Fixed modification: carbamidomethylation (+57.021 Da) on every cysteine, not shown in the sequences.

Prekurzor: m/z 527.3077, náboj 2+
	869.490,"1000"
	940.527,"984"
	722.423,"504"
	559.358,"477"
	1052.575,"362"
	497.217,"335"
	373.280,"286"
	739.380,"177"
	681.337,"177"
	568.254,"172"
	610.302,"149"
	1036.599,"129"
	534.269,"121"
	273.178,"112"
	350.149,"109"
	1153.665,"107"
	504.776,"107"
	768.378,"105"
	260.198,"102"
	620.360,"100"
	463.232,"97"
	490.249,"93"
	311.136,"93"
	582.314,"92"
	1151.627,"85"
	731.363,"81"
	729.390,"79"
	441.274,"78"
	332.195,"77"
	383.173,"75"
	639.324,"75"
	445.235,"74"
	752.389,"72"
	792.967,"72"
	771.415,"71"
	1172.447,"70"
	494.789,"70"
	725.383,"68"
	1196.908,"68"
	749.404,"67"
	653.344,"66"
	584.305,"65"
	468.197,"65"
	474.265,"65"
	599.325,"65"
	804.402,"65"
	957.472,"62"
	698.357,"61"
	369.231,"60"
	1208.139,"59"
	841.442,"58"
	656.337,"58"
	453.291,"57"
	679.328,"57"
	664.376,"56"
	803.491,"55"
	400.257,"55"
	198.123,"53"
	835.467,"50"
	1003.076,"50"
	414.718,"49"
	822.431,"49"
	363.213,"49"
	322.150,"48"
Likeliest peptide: LAFYWILK (confidence 99%)
PTMs: none
Monoisotopic mass: 1052.6059 Da
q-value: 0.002
From protein: Retinoid-inducible serine carboxypeptidase (Scpep1, Q920A5)
Residues: 421-428
Species: Mus musculus
Peak labels:
y2: 260.20
y3: 373.28
y4: 559.36
y5: 722.42
y6: 869.49
y7: 940.53
b3: 332.20
b5: 681.34
a5: 653.34
int(FY): 311.14
int(YW): 350.15
int(YWI): 463.23
int(FYW): 497.22
int(AFYW): 568.25
int(FYWI): 610.30

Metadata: The sample was taken from Mus musculus. Sample details: treatment: proximity-dependent biotinylation of Lima1 interactors; extract: anti-biotin antibody enrichment of biotinylated peptides. Protease used: trypsin. Data acquired on timsTOF Pro. Charge deconvolution was applied to those fragments whose charge was readable.